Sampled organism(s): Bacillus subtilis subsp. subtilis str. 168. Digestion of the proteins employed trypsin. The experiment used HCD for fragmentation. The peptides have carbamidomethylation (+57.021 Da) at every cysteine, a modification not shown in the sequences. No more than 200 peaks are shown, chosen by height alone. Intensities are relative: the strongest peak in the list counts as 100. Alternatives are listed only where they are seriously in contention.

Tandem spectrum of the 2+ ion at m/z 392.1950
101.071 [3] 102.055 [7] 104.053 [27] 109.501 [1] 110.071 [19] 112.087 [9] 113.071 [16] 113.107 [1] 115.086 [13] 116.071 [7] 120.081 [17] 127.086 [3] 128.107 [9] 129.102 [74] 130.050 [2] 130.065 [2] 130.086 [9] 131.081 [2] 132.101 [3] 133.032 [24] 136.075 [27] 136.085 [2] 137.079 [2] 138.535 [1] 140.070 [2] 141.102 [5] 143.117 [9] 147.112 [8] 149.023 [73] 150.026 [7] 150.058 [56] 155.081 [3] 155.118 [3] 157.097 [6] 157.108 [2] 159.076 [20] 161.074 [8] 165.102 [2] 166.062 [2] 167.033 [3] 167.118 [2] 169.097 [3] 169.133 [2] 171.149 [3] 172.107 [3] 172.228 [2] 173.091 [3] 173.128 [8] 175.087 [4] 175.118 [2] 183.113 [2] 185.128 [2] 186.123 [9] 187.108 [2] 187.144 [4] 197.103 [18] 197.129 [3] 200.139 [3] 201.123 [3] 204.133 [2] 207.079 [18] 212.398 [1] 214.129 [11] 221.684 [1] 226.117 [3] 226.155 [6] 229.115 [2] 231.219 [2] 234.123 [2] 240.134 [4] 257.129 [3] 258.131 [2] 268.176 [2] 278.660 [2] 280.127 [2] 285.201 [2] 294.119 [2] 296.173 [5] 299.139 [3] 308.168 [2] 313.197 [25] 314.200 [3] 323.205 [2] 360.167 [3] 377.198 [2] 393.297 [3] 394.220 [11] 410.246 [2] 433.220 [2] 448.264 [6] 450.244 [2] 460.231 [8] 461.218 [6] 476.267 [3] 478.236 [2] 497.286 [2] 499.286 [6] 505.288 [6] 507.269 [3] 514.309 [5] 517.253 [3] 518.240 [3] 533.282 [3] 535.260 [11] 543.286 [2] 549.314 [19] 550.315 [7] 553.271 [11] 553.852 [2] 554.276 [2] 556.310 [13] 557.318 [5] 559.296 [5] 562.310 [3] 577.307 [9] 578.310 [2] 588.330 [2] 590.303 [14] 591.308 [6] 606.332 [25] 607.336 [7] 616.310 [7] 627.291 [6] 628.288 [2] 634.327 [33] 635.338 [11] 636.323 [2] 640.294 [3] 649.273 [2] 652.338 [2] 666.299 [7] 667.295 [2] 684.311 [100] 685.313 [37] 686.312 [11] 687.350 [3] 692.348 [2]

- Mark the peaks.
  150.058 [y1], 207.079 [y2], 627.291 [y5], 684.311 [y6], 157.097 [b2], 313.197 [b3], 577.307 [b5], 634.327 [b6], 666.299 [y6-H2O], 296.173 [b3-NH3], 559.296 [b5-H2O], 129.102 [a2], 285.201 [a3], 549.314 [a5], 606.332 [a6], 131.081 [TG-CO internal], 159.076 [TG internal], 214.129 [GR internal], 478.236 [GRYT internal], 104.053 [M immonium], 112.087 [R-NH3 immonium], 136.075 [Y immonium], 137.079 [Y immonium isotope], 314.200 [b3 isotope], 550.315 [a5 isotope], 578.310 [b5 isotope], 607.336 [a6 isotope], 628.288 [y5 isotope], 685.313 [y6 isotope], 686.312 [y6 2nd isotope]

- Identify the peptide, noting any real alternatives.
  {"VGRYTGM": "confident"}

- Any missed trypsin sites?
  1 in total, after R3.

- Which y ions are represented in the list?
  y1, y2, y5 and y6.

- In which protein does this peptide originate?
  Large ribosomal subunit protein uL23 (rplW, P42924), residues 66 to 72.

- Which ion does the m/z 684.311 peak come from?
  The ion at m/z 684.311 is y6, corresponding to the last 6 residues (GRYTGM), charge 1+.